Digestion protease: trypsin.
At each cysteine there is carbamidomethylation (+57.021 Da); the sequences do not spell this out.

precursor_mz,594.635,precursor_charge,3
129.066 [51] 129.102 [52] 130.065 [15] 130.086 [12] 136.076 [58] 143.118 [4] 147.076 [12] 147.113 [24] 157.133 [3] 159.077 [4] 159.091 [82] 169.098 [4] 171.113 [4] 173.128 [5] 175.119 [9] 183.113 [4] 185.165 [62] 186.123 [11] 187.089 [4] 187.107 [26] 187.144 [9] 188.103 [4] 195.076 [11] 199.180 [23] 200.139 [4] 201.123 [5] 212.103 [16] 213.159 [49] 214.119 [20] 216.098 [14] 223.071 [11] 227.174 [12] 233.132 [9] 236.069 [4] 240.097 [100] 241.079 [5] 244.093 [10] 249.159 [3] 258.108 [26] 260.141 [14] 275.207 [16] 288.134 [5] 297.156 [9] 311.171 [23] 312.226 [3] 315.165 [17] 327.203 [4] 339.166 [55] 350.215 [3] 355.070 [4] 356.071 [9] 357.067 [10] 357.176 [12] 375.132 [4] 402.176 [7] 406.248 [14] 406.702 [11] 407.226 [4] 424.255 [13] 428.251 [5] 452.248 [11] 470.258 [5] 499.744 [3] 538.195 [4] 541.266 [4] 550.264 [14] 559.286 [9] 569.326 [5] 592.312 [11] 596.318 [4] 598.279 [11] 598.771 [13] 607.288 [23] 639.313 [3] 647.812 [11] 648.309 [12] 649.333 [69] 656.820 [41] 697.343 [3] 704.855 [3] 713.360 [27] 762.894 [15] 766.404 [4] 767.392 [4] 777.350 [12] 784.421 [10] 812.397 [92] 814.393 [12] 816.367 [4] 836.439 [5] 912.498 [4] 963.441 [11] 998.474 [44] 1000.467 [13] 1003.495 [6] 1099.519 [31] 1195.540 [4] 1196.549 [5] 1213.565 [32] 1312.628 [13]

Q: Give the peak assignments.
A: 147.11 = y1 | 275.21 = y2 | 406.25 = y3 | 592.31 = y5 | 649.33 = y6 | 812.40 = y7 | 406.70 = y7++ | 998.47 = y8 | 499.74 = y8++ | 1099.52 = y9 | 550.26 = y9++ | 1213.57 = y10 | 607.29 = y10++ | 1312.63 = y11 | 656.82 = y11++ | 713.36 = y12++ | 762.89 = y13++ | 258.11 = b2 | 357.18 = b3 | 470.26 = b4 | 569.33 = b5 | 784.42 = b7 | 129.10 = y1-H2O | 130.09 = y1-NH3 | 1196.55 = y10-NH3 | 598.28 = y10-H2O++ | 598.77 = y10-NH3++ | 647.81 = y11-H2O++ | 648.31 = y11-NH3++ | 704.86 = y12-NH3++ | 240.10 = b2-H2O | 241.08 = b2-NH3 | 339.17 = b3-H2O | 452.25 = b4-H2O | 766.40 = b7-H2O | 767.39 = b7-NH3 | 185.17 = internal VI-CO | 186.12 = internal VN-CO | 188.10 = internal NT-CO | 213.16 = internal VI | 214.12 = internal VN | 216.10 = internal NT | 244.09 = internal GGE | 260.14 = internal MK | 288.13 = internal TW | 297.16 = internal VNT-H2O | 312.23 = internal VIV | 315.17 = internal VNT | 327.20 = internal IVN | 375.13 = internal GGEM | 402.18 = internal NTW | 428.25 = internal IVNT | 136.08 = Imm-Y | 159.09 = Imm-W

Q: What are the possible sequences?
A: {"EQVIVNTWYGGEMKK": "99%"}

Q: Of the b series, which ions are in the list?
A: b2, b3, b4, b5 and b7.

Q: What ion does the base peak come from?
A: For m/z 240.097, the assignment is b2-H2O: the first 2 residues (EQ), charge 1+ after loss of water.

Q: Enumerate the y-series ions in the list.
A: y1, y2, y3, y5, y6, y7, y8, y9, y10, y11, y12 and y13.